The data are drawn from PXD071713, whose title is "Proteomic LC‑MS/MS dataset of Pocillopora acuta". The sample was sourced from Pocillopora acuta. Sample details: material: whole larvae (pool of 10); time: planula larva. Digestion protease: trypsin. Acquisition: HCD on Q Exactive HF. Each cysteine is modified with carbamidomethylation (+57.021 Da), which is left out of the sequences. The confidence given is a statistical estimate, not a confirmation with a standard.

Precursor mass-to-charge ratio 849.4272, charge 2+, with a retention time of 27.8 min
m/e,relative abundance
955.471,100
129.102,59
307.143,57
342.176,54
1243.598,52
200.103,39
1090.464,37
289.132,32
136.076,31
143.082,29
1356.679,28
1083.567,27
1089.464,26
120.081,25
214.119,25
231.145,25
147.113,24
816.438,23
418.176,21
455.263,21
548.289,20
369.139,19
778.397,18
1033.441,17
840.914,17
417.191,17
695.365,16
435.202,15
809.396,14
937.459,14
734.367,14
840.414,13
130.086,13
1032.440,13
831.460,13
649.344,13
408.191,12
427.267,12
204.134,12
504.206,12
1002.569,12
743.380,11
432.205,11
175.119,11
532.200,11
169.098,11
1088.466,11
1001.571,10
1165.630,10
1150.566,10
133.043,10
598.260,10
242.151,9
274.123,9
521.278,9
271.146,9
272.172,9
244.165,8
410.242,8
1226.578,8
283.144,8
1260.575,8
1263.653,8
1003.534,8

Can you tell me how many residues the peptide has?
Residue count: 14.

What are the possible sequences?
AAAQICKPYFLQCK, high

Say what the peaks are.
120.081 -> F immonium, 129.102 -> y1-H2O+, 130.086 -> y1-NH3+, 133.043 -> C(cam) immonium, 136.076 -> Y immonium, 143.082 -> b2+, 147.113 -> y1+, 200.103 -> internal AQ, 214.119 -> b3+, 242.151 -> internal QI, 274.123 -> internal IC, 289.132 -> y2-H2O+, 307.143 -> y2+, 342.176 -> b4+, 408.191 -> internal PYF, 417.191 -> y3-H2O+, 418.176 -> y3-NH3+, 427.267 -> a5+, 435.202 -> y3+, 455.263 -> b5+, 521.278 -> internal PYFL, 548.289 -> y4+, 598.260 -> b6-NH3+, 734.367 -> y11-NH3++, 743.380 -> b7+, 778.397 -> y12++, 840.914 -> precursor-NH3++, 955.471 -> y7+, 1083.567 -> y8+, 1150.566 -> b10+, 1226.578 -> y9-NH3+, 1243.598 -> y9+, 1263.653 -> b11+, 1356.679 -> y10+